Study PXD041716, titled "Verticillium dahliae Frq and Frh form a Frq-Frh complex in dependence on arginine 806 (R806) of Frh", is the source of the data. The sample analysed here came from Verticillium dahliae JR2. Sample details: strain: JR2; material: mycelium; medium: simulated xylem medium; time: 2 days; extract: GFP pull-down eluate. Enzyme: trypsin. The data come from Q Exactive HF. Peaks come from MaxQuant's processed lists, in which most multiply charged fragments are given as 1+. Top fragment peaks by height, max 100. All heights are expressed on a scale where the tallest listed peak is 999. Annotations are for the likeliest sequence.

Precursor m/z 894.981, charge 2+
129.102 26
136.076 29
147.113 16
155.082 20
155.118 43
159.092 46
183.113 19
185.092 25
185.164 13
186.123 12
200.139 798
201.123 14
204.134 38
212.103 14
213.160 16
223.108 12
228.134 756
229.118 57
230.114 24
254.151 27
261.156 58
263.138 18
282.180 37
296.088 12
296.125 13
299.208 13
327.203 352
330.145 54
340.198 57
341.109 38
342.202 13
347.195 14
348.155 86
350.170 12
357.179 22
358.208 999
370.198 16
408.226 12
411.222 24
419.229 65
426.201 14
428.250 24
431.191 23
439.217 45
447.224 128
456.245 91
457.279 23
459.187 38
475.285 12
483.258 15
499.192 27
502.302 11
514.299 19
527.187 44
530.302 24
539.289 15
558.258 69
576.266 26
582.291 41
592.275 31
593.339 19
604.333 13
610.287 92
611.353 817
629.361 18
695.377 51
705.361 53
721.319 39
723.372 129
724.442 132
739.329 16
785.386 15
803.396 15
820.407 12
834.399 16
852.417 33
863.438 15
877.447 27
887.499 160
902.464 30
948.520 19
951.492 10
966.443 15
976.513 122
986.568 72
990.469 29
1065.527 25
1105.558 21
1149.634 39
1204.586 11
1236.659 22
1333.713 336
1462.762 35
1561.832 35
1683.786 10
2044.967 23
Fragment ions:
* 358.208 = y4
* 611.353 = y7
* 200.139 = a2
* 228.134 = b2
* 327.203 = b3
* 1333.713 = y13
* 887.499 = y9
* 724.442 = y8
* 723.372 = y14-17^2
* 447.224 = internal PSYV
* 610.287 = internal PSYVY
* 456.245 = b4
* 348.155 = internal PSY
* 986.568 = y10
* 261.156 = y3
* 229.118 = internal VE
* 340.198 = y4-18
* 330.145 = internal PSY-18
* 1149.634 = y11
* 204.134 = y2
* 1462.762 = y14
* 1561.832 = y15
* 902.464 = b8
* 136.076 = Imm-Y
* 254.151 = internal PGV
* 129.102 = y1-18
* 1065.527 = b9
* 185.092 = internal PS
* 428.250 = a4
* 457.279 = y5
* 1236.659 = y12
* 155.082 = internal PG
* 514.299 = y6
* 263.138 = internal YV
* 213.160 = internal LV
* 147.113 = y1
* 785.386 = b7-18
* 803.396 = b7
* 539.289 = internal YVYL
* 201.123 = internal VE-28
* 426.201 = internal YVY
* 212.103 = internal PGG
* 185.164 = internal LV-28
* 299.208 = a3
* 342.202 = internal LVE
* 186.123 = y2-18
* 350.170 = internal SYV
* 408.226 = internal PGVPG
Call: (cam)-GLVEPSYVYLPGVPGGK
Match confidence: 70%
Close rivals: none in contention